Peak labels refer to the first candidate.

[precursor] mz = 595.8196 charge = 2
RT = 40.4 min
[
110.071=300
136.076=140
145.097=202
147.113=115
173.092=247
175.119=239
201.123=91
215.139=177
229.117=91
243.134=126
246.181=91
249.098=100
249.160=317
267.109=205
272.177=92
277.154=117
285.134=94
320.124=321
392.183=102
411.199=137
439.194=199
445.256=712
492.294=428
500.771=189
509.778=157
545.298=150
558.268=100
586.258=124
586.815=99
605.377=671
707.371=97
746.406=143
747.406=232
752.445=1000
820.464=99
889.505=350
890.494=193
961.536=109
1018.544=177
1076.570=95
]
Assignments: 175.119 y1 | 492.294 y4 | 605.377 y5 | 752.445 y6 | 889.505 y7 | 445.256 y7++ | 1018.544 y8 | 509.778 y8++ | 545.298 y9++ | 173.092 b2 | 439.194 b4 | 586.258 b5 | 500.771 y8-H2O++ | 145.097 a2 | 411.199 a4 | 558.268 a5 | 586.815 prec-H2O++ | 249.098 internal EH-H2O | 267.109 internal EH | 285.134 internal HF | 110.071 imm H
Putative peptide: TAEHFLGFLR
Certainty: very strong
Alternative assignments: none in contention
Molecular formula: C56H83N15O14
Share of listed intensity explained: 68%
Bonds covered: 7 of 9
Order taken from the database: G7-L9

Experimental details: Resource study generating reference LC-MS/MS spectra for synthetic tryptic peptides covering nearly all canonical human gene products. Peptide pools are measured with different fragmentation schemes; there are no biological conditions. Conditions of this sample: run type: standard. Ion dissociation was performed by HCD. These are synthetic peptides, not a digest.